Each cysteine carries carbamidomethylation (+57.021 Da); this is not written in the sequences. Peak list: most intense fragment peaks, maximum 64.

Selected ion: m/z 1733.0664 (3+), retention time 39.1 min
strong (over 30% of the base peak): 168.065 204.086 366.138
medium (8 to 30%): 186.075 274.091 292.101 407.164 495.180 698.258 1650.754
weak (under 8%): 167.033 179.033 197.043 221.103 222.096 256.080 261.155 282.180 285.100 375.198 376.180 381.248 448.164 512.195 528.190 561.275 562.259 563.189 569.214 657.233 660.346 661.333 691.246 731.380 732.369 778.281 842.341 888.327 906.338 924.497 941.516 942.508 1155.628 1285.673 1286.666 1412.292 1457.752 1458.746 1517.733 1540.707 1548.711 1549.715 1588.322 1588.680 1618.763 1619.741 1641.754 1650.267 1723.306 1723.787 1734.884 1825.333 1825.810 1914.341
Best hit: M[Oxidation]HYDQSQPPYYN[Glycan:HexNAc5Hex4Fuc1NeuAc1]VTAMNVPIAVWNGGK
Conf.: 90%
Lower-ranked matches: none
Modified residues: oxidation on M1 and an N-glycan of composition HexNAc5Hex4Fuc1NeuAc1 on N12
Elemental formula: C220H334N42O98S2
Mass error: -2.1 ppm
Bond coverage: 14 of 26
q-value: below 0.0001
Peak annotations: 204.086 is oxonium HexNAc, 366.138 is oxonium HexHexNAc, 168.065 is oxonium HexNAc-2H2O, 186.075 is oxonium HexNAc-H2O, 274.091 is oxonium NeuAc-H2O, 292.101 is oxonium NeuAc, 941.516 is y9, 906.338 is b7, 561.275 is y5, 528.190 is oxonium Hex2HexNAc, 1650.267 is Y1^2+, 512.195 is oxonium HexHexNAcFuc, 261.155 is y3, 657.233 is oxonium HexHexNAcNeuAc, 888.327 is b7-18, 842.341 is b7-64, 285.100 is b2, 731.380 is y7, 375.198 is y4, 563.189 is b4, 221.103 is b2-64, 282.180 is internal-PIA, 381.248 is internal-VPIA, 691.246 is b5, 448.164 is b3, 778.281 is b6, 660.346 is y6, 1548.711 is Y0^2+, 1458.746 is y14 isotope, 1286.666 is y12 isotope, 1457.752 is y14, 1285.673 is y12, 924.497 is y9-17

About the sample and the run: Enzymatic digestion was performed using trypsin. The fragments were produced by HCD.